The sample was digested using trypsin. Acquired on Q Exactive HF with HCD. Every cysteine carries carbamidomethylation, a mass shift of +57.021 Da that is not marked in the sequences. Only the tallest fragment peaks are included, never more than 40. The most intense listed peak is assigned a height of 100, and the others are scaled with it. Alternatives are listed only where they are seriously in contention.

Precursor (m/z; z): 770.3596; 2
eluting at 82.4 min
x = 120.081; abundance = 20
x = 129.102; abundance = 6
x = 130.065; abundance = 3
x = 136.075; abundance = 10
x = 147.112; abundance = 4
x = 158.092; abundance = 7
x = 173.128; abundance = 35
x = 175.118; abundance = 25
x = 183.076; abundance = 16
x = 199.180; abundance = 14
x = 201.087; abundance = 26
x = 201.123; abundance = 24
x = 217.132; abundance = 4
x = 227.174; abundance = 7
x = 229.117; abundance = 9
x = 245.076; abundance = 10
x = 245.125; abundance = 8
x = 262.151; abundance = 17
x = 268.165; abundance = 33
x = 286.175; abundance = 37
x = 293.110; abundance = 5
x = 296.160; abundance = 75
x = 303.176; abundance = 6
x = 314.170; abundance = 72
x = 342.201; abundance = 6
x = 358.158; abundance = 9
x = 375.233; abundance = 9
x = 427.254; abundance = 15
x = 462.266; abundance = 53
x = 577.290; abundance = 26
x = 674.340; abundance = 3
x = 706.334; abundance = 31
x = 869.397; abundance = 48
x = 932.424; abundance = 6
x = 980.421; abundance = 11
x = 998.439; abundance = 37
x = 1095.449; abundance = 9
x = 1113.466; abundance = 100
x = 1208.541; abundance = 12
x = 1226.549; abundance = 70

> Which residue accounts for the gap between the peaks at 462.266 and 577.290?
The spacing comes out at 115.024. That corresponds to aspartate (D), residue mass 115.027.

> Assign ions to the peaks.
y9 at 1113.466; b3-H2O at 296.160; b3 at 314.170; y10 at 1226.549; y4 at 462.266; y7 at 869.397; y8 at 998.439; a3 at 286.175; internal SI-CO at 173.128; y6 at 706.334; b2 at 201.087; y5 at 577.290; y1 at 175.118; internal SI at 201.123; y2 at 262.151; b2-H2O at 183.076; b4 at 427.254; internal IL-CO at 199.180; y10-H2O at 1208.541; y8-H2O at 980.421; imm. Y at 136.075; internal DE at 245.076; internal LD at 229.117; y3 at 375.233; internal LDE at 358.158; y9-H2O at 1095.449; y2-NH3 at 245.125; internal IL at 227.174; y1-NH3 at 158.092; internal ILD at 342.201; internal EY at 293.110

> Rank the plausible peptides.
(+42.01)-ASILDEYEDSLSR 0.99

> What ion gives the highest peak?
Identity of m/z 1113.466: y9 - the last 9 residues (DEYEDSLSR), charge 1+.